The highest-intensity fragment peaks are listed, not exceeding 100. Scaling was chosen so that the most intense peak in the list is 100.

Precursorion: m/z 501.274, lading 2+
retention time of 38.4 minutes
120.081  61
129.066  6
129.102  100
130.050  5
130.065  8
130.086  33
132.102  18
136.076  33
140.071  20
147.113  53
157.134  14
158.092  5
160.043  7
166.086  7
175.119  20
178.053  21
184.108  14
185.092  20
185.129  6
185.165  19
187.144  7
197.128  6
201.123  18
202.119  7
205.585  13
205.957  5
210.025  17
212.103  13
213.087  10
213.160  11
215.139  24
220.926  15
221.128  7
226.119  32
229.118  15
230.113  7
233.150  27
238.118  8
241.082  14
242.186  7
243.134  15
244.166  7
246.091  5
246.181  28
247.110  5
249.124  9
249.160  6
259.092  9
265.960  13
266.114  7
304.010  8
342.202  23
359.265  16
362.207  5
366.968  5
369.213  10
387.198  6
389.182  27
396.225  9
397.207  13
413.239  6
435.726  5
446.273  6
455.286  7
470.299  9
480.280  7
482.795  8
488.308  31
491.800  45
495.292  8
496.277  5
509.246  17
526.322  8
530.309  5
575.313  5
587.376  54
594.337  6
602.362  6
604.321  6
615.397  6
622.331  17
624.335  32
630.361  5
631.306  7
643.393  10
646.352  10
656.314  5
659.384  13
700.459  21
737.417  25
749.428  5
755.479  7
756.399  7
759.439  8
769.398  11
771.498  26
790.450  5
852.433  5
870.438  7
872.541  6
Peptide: LSHNGIFTL
Confidence: likely, 75%
Precursor neutral mass: 1000.533 Da
Fragment annotation: 120.081: F immonium, 233.150: y2, 215.139: y2-H2O, 201.123: b2, 132.102: y1, 622.331: b6, 509.246: b5, 769.398: b7, 646.352: y6-H2O, 604.321: b6-H2O, 594.337: a6, 852.433: b8-H2O, 362.207: y3-H2O, 435.726: b8^2+

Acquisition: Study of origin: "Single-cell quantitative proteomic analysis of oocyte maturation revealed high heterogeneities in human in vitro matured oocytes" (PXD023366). Taxonomy: Homo sapiens. Sample conditions: material: oocyte (single cell); time: metaphase II; treatment: in vitro maturation. For digestion, trypsin was used. For these measurements the instrument was Q Exactive HF and fragmentation was done by HCD.